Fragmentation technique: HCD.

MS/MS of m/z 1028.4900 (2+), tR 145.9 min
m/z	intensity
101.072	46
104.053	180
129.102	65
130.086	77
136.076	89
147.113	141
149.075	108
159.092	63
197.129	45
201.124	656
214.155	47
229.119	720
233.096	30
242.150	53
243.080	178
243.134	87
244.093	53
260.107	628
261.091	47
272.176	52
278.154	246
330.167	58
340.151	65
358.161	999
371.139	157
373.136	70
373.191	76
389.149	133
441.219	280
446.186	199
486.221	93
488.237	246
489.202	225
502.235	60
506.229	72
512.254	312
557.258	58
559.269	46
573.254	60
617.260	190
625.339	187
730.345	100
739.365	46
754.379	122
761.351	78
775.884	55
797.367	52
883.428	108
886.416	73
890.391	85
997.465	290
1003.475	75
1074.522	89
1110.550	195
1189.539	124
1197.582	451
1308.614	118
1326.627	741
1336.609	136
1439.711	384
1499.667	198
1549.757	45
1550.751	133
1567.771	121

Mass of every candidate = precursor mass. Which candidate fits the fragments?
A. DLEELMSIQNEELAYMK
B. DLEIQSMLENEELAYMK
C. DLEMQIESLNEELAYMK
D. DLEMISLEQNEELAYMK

C, which is DLEMQIESLNEELAYMK. Matches (b and y ions) = 10 for A, 10 for B, 18 for C and 12 for D.

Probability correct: 99%
Assignments:
147.11 y1
278.15 y2
441.22 y3
512.25 y4
625.34 y5
754.38 y6
883.43 y7
997.47 y8
1110.55 y9
1197.58 y10
1326.63 y11
1439.71 y12
1567.77 y13
229.12 b2
358.16 b3
489.20 b4
617.26 b5
730.35 b6
129.10 y1-H2O
130.09 y1-NH3
1308.61 y11-H2O
1549.76 y13-H2O
1550.75 y13-NH3
340.15 b3-H2O
201.12 a2
330.17 a3
214.16 QI-CO internal
233.10 EM-CO internal
242.15 QI internal
243.08 EM-H2O internal
243.13 LE internal
244.09 NE internal
260.11 MQ internal
261.09 EM internal
371.14 EMQ-H2O internal
373.14 NEE internal
373.19 MQI internal
389.15 EMQ internal
486.22 LNEE internal
502.24 LEMQ internal
101.07 Q immonium
104.05 M immonium
136.08 Y immonium